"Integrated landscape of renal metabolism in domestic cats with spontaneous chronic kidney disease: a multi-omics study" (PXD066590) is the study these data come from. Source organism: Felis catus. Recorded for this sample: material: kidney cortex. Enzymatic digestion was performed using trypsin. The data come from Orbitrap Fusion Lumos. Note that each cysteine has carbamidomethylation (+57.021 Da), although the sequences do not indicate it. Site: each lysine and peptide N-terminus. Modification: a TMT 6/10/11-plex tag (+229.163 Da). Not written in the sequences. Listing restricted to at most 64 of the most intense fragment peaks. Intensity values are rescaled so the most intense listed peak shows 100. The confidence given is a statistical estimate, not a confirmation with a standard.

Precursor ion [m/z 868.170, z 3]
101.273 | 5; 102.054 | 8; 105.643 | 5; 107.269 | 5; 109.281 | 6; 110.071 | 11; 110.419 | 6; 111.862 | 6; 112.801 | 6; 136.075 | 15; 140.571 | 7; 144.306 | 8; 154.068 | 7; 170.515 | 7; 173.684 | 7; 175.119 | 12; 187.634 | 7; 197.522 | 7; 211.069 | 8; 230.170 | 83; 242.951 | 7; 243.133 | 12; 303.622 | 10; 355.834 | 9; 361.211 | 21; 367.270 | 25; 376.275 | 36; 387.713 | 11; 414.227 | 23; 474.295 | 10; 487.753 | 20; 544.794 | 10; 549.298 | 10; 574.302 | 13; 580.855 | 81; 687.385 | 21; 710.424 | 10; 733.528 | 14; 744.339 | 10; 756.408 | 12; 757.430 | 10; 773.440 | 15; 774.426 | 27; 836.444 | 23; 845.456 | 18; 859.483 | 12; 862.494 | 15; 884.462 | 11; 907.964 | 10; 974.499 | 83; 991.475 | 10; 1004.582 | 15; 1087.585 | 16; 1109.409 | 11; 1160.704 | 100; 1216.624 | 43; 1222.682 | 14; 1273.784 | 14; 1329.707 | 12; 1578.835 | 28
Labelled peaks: y1 +K (376.275), y2 +K (733.528), y2++ (367.270), y6 (1160.704), y6++ (580.855), y7 +L (1273.784), b3 +ESQ (574.302), b4 +I (687.385), b5 +S (774.426), b6 +A (845.456), b7 +E (974.499), b8 +I (1087.585), b9 +E (1216.624), b10 +L (1329.707), b5-H2O (756.408), prec-NH3+++ (862.494), int. EI (243.133), immonium E (102.054), whole tag (230.170)
Candidates:
#1 ESQISAEIELLPTNDKK (firm, 99%)
PTMs: only the fixed ones
Protein match: AP-2 complex subunit mu (AP2M1, A0ABI7Z592)
Protein's organism: Felis catus
Order not shown by the fragments: E1-Q3, P12-D15